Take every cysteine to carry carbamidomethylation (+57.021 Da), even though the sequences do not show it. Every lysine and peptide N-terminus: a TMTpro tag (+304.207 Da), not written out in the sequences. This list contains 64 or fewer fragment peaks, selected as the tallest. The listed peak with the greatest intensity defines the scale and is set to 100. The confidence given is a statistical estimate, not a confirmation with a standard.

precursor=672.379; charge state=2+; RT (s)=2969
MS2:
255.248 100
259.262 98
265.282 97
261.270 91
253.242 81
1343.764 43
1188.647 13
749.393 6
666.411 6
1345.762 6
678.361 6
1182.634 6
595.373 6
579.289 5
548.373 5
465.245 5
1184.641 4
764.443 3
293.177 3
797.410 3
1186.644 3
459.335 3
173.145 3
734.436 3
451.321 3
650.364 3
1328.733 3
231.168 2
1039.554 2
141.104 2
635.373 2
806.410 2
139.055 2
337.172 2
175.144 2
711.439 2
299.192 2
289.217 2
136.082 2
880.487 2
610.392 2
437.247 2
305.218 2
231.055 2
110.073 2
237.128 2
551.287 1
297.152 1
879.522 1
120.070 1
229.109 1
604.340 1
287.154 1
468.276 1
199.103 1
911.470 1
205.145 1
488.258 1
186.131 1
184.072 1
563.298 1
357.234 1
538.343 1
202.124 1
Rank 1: CNVAGSK
P(correct): 0.90
Other contenders: n/a
Chemical formula: C44[13C]14H100N12[15N]4O17S | Calculated monoisotopic mass: 1342.7524 Da | Share of listed intensity explained: 13% | Neutral mass: 1342.743 Da | Order not shown by the fragments: none
Peaks accounted for: a1 437.247 | y1 451.321 | b1 465.245 | b2 579.289 | y3 595.373 | a3 650.364 | y4 666.411 | b3 678.361 | b4 749.393 | b5 806.410 | y6 879.522 | p 1343.764

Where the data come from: The specimen is from Cricetulus griseus. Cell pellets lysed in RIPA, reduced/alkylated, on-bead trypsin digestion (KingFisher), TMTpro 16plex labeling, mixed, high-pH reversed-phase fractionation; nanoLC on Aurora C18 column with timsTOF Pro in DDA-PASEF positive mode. Recorded for this sample: run type: fraction series; strain: CHO-K1 GS; material: cells; extract: tryptic peptides, high pH reversed-phase fraction; fraction: fraction 3. Protein cleavage by trypsin. What were the spectra measured on? timsTOF Pro.